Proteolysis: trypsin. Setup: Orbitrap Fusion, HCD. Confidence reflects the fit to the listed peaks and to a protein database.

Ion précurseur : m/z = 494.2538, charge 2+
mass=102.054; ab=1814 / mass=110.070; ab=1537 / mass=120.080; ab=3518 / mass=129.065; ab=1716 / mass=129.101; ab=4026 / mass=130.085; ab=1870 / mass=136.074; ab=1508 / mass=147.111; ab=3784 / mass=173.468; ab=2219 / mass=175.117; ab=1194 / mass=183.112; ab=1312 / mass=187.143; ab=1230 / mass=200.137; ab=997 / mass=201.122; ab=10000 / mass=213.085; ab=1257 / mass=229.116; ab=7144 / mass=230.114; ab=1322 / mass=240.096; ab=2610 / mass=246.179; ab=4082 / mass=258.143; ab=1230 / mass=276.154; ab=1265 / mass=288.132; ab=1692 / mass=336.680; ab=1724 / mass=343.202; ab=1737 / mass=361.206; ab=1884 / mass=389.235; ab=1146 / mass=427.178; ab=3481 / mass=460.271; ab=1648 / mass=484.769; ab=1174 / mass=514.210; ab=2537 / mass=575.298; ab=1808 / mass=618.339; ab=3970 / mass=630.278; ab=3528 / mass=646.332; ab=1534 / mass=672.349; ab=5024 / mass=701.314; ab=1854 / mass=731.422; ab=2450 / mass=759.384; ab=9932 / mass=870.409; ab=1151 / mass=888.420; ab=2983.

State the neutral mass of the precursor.
The expression (m/z − 1.00728) × 2 evaluates to 986.493 Da.

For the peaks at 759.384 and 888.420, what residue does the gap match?
The residue matching the gap of 129.036 is glutamate (E), residue mass 129.043.

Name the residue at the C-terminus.
K, lysine.

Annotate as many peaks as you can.
147.111 y1, 246.179 y2, 361.206 y3, 460.271 y4, 575.298 y5, 672.349 y6, 336.680 y6²⁺, 759.384 y7, 888.420 y8, 229.116 b2, 129.101 y1-H2O, 130.085 y1-NH3, 870.409 y8-H2O, 201.122 a2, 213.085 internal-PD, 427.178 internal-PDVD, 102.054 Imm-E

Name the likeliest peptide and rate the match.
VESPDVDVK
Confidence: 99%

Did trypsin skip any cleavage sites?
None were missed.

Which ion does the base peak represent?
The peak at m/z 201.122 is a2: the first 2 residues (VE), charge 1+, minus CO.

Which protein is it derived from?
Neuroblast differentiation-associated AHNAK isoform X1 (ROHU_014475, A0A498NU79), residues 16 to 24 (not unique: other genes encoding it, 3).

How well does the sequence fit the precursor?
Computed m/z 494.2533, giving +1.0 ppm error.